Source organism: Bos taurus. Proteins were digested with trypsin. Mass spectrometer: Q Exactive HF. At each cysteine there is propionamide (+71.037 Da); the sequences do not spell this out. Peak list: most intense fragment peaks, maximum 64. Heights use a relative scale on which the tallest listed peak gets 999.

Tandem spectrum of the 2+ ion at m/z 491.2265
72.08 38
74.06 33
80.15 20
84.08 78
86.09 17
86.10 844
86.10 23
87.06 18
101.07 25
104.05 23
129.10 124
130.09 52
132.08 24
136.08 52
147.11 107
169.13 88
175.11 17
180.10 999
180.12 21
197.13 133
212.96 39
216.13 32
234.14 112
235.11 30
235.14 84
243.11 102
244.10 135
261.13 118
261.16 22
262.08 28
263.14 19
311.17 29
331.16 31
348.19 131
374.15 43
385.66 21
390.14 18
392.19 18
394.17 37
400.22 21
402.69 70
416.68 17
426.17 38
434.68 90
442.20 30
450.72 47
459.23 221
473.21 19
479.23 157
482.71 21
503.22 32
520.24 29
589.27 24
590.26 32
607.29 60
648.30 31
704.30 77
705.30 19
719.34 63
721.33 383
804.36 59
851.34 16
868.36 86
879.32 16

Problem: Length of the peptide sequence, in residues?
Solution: Residues: 8.

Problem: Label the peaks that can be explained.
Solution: 84.08 immonium K-NH3, 86.10 immonium L/I, 87.06 immonium N, 101.07 immonium Q, 104.05 immonium M, 129.10 y1-H2O, 130.09 y1-NH3, 147.11 y1, 197.13 b2-CH4SO, 216.13 y2-H2O, 234.14 y2, 243.11 int. NQ, 261.13 b2, 262.08 int. M[+15.9949]N, 311.17 b3-CH4SO, 331.16 y3-NH3, 348.19 y3, 374.15 int. NQM, 390.14 int. M[+15.9949]NQ, 402.69 y7-CH4SO^2, 426.17 y7-NH3^2, 434.68 y7^2, 459.23 prec-CH4SO^2, 479.23 y4, 482.71 prec-NH3^2, 503.22 b4, 589.27 y5-H2O, 590.26 y5-NH3, 607.29 y5, 704.30 y6-NH3, 721.33 y6, 804.36 y7-CH4SO, 851.34 y7-NH3, 868.36 y7

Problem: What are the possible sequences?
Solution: LM[+15.9949]NQMNSK
Conf.: 99%

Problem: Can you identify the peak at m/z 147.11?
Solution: What appears at m/z 147.11 is y1, namely the last residue (K), charge 1+.